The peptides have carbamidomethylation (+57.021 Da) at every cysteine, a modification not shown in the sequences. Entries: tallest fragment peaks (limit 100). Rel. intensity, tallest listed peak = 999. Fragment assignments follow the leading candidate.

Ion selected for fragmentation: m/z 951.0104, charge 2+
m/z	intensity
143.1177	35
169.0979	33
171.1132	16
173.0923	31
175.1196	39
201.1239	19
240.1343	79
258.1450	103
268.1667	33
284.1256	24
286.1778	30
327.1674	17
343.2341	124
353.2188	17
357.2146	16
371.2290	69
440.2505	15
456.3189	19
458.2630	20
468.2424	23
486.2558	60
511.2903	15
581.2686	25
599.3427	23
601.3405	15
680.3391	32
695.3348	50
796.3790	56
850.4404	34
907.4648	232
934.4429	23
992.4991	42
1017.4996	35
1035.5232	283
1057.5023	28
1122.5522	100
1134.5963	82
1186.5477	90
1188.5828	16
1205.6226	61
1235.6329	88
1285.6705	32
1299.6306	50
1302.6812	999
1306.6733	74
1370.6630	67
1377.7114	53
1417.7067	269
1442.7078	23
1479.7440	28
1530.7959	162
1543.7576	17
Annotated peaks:
175.1196  y_1 +R
581.2686  y_4 +NYE
680.3391  y_5 +V
850.4404  y_7 +GI
907.4648  y_8 +G
1035.5232  y_9 +Q
1134.5963  y_10 +V
1205.6226  y_11 +A
1302.6812  y_12 +P
1417.7067  y_13 +D
1530.7959  y_14 +L
201.1239  b_2 +LS
258.1450  b_3 +G
371.2290  b_4 +I
599.3427  b_6 +LD
240.1343  b_3-H2O
353.2188  b_4-H2O
343.2341  a_4
143.1177  internal GI-CO
169.0979  internal PA
171.1132  internal GI
268.1667  internal PAV
284.1256  internal DPA
Peptide matches:
1. LSGILDPAVQGGIVNYER, secure
Modified residues: none
Formula: C84H137N23O27
Monoisotopic mass: 1900.0054 Da
Mass error: +0.4 ppm
Backbone bonds with an ion: 13 of 17
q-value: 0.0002
From protein: Dedicator of cytokinesis protein 1 isoform X1 (LOC113495489, A0A7E5VP45)

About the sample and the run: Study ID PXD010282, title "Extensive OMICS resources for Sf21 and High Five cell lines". The study's record names Spodoptera frugiperda and Trichoplusia ni. Conditions of this sample: strain: High Five; material: cells; extract: tryptic peptides, high pH reversed-phase prefractionated; method: MaxQuant Andromeda peak list, HCD FTMS. The protease used was trypsin. Peaks come from MaxQuant's processed lists, in which most multiply charged fragments are given as 1+.